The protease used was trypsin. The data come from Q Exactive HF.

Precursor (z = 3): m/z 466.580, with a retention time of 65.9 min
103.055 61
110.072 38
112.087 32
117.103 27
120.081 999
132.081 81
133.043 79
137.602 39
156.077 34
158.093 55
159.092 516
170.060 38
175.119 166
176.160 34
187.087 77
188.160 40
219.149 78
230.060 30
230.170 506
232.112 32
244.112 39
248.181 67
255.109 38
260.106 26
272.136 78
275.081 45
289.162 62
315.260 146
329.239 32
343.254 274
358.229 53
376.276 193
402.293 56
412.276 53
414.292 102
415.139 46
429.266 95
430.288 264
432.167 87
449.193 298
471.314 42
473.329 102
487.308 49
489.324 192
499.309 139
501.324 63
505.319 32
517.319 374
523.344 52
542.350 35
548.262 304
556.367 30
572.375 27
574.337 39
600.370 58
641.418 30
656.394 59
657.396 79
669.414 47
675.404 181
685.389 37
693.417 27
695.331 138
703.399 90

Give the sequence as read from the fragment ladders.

With a charge of 3+, the precursor at m/z 466.580 amounts to 1396.718 Da as a neutral molecule.

Take water plus a proton (19.018) as the start and read the y series from the C-terminus:
y1 175.119: +156.101 = R
y2 289.162: +114.043 = N
y3 449.193: +160.031 = C(+57.02)
y4 548.262: +99.069 = V
y5 695.331: +147.069 = F
Last y ion to MH+: 702.39 = unidentified residues

b ladder from the N-terminus, baseline proton = 1.007:
b1 343.254: +342.247 = L/I with the terminal +229.16
b2 430.288: +87.034 = S
b3 517.319: +87.031 = S
b4 703.399: +186.080 = W

The peptide in the match is [TMT6plex]-LSSWFVC[Carbamidomethyl]NR, at 1396.712 Da by calculation. The masses do not tell L from I, so that choice is not read from the ladders.

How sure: confident
Fragment annotation: 175.119 y1, 289.162 y2, 449.193 y3, 548.262 y4, 695.331 y5, 343.254 b1, 430.288 b2, 517.319 b3, 703.399 b4, 158.093 y1-NH3, 272.136 y2-NH3, 432.167 y3-NH3, 412.276 b2-H2O, 499.309 b3-H2O, 685.389 b4-H2O, 315.260 a1, 402.293 a2, 489.324 a3, 675.404 a4, 232.112 internal VC[Carbamidomethyl]-CO, 260.106 internal VC[Carbamidomethyl], 275.081 internal C[Carbamidomethyl]N, 112.087 immonium R-NH3, 120.081 immonium F, 133.043 immonium C(cam), 159.092 immonium W, 230.170 cleaved tag